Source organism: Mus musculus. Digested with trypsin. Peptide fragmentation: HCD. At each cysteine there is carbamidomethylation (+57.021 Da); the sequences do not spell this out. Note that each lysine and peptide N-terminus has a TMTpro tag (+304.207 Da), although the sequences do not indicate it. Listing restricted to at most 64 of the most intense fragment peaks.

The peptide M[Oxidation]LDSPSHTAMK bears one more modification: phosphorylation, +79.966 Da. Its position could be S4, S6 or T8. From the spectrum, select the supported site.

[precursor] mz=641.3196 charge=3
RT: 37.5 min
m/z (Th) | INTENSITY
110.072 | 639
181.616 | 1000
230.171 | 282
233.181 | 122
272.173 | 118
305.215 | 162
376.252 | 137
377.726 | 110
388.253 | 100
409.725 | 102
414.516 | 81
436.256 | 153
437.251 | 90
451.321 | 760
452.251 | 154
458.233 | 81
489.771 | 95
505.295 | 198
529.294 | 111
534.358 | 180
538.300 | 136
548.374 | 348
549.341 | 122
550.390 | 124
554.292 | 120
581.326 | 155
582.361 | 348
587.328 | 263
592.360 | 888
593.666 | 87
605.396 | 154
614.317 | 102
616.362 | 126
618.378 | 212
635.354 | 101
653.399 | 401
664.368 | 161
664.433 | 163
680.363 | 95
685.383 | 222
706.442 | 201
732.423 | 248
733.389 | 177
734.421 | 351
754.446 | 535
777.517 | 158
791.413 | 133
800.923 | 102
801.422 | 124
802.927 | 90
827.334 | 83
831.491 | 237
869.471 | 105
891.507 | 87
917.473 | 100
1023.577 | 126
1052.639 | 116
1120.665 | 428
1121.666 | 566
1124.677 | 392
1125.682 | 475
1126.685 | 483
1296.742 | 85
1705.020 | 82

The modification is on S4: M[Oxidation]LDS[Phospho]PSHTAMK. S4 fits y6 2+ at 489.771 and y7 2+ at 538.300; the alternative, S6, fails to. When tested against y4 2+ at 377.726, y7 2+ at 538.300 and y4 at 754.446, the placement at S4 holds and the placement at T8 does not.

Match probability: 0.85
Also possible: MLDS[Phospho]PSH[Oxidation]TAMK 0.05; MLDS[Phospho]P[Oxidation]SHTAMK 0.05
Annotation for the leading candidate: imm. H 110.072, tag ion 305.215, y4 2+ 377.726, y5-H2O 2+ 437.251, y1 451.321, b1 452.251, y6 2+ 489.771, y7-H2O 2+ 529.294, y7 2+ 538.300, y2 582.361, b3-CH4SO 616.362, y3 653.399, b3 680.363, y4 754.446, y5 891.507